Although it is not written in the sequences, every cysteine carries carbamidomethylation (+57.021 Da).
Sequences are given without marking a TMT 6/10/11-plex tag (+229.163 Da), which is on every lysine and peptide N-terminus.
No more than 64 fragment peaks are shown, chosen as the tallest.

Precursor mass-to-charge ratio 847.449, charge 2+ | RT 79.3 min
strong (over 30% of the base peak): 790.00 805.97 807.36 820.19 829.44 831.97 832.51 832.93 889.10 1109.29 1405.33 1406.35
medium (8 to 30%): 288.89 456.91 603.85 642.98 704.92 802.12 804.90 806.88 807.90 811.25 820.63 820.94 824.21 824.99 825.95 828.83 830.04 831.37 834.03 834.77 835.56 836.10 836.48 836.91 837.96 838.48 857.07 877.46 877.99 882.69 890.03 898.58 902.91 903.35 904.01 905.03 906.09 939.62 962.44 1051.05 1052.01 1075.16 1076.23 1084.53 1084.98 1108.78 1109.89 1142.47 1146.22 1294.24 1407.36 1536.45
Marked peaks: b12 at 1405.33 | b12 M+1 at 1406.35 | b7 at 889.10 | b6 at 790.00 | y3 at 288.89 | y8 at 804.90 | precursor-H2O^2 at 837.96 | y10 at 1051.05 | b9 at 1146.22 | b8 at 1075.16 | b5 at 642.98 | y13 at 1294.24 | b8 M+1 at 1076.23 | b7 M+1 at 890.03 | b3 at 456.91
Likeliest peptide: GLGSVFVWASGN[Deamidated]GGR - high, 98%
Share of listed intensity explained: 29%
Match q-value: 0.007
Precursor neutral mass: 1692.883 Da
Order taken from the database: G1-L2, S4-V5, S10-N12, G13-R15

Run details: Sample origin: Homo sapiens. Enzyme used for proteolysis: trypsin. How were the spectra acquired? On Orbitrap Fusion, using CID. The fragment scans are low resolution (about ±0.5 m/z).